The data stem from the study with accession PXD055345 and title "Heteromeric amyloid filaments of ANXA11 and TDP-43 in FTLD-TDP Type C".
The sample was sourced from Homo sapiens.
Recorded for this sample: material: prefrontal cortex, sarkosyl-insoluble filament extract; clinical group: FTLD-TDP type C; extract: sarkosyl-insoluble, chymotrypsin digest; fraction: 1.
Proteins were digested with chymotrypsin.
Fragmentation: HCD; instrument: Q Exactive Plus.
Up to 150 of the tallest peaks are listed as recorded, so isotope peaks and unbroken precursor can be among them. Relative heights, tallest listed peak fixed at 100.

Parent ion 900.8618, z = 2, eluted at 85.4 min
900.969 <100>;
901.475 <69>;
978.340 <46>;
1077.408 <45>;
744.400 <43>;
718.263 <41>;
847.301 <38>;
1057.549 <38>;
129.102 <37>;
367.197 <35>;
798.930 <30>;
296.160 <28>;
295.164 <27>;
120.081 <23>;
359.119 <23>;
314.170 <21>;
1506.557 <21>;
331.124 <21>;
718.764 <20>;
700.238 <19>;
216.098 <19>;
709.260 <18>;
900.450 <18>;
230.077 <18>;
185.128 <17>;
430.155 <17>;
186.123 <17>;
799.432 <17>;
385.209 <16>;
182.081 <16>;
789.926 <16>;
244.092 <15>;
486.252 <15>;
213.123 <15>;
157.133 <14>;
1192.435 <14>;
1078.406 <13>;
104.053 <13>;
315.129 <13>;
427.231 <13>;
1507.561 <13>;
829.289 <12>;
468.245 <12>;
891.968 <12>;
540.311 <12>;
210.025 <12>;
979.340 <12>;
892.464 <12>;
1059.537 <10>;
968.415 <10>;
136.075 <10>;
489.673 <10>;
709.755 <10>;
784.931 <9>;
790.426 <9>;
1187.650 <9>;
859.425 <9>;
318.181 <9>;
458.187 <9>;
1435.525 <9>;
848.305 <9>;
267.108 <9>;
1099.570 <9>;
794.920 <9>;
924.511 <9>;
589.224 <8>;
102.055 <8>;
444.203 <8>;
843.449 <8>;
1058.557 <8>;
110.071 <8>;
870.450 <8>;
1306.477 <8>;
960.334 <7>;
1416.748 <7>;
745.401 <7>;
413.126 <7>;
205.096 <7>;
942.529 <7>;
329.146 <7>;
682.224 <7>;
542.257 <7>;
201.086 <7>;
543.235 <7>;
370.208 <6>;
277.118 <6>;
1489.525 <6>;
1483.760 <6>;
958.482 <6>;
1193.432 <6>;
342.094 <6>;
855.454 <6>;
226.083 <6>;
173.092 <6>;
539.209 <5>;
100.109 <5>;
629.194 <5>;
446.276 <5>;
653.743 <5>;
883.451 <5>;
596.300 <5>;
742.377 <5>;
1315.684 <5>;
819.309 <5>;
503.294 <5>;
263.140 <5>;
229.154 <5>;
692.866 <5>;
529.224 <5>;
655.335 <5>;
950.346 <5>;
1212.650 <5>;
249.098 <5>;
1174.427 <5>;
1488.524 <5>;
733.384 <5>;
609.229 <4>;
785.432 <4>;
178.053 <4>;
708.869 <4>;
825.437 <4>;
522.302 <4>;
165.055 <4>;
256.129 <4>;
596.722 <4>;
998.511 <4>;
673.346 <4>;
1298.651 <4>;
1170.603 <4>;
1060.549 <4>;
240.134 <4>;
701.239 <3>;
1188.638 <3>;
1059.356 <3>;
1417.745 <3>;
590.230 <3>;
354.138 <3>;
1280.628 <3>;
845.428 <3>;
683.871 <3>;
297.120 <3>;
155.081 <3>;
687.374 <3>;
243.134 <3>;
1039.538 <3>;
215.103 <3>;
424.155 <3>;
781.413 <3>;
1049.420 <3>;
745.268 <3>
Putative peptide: EHSDC[Carbamidomethyl]AFMVDNEAIY
Confidence in the match: almost certain
Formula: C76H109N19O28S2; Mass error: -2.2 ppm; Share of listed intensity explained: 39%; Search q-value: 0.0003; Neutral mass: 1799.709 Da; Order taken from the database: E1-H2, D4-C5
Ions assigned: 182.081: y1 | 295.164: y2 | 267.108: b2 | 354.138: b3 | 629.194: b5 | 700.238: b6 | 847.301: b7 | 424.155: b7++ | 978.340: b8 | 489.673: b8++ | 1077.408: b9 | 539.209: b9++ | 1192.435: b10 | 596.722: b10++ | 1306.477: b11 | 653.743: b11++ | 1435.525: b12 | 718.263: b12++ | 1506.557: b13 | 249.098: b2-H2O | 682.224: b6-H2O | 829.289: b7-H2O | 960.334: b8-H2O | 1174.427: b10-H2O | 709.260: b12-H2O++ | 1489.525: b13-NH3 | 745.268: b13-NH3++ | 102.055: a1 | 819.309: a7 | 950.346: a8 | 1049.420: a9 | 296.160: int. EAI-H2O | 297.120: int. NEA-H2O | 314.170: int. EAI | 315.129: int. NEA | 329.146: int. VDN | 359.119: int. DNE | 430.155: int. DNEA | 458.187: int. VDNE | 104.053: M immonium | 110.071: H immonium | 120.081: F immonium | 136.075: Y immonium | 701.239: b6 iso1 | 709.755: b12-H2O++ iso1 | 718.764: b12++ iso1 | 848.305: b7 iso1 | 979.340: b8 iso1 | 1078.406: b9 iso1 | 1193.432: b10 iso1 | 1507.561: b13 iso1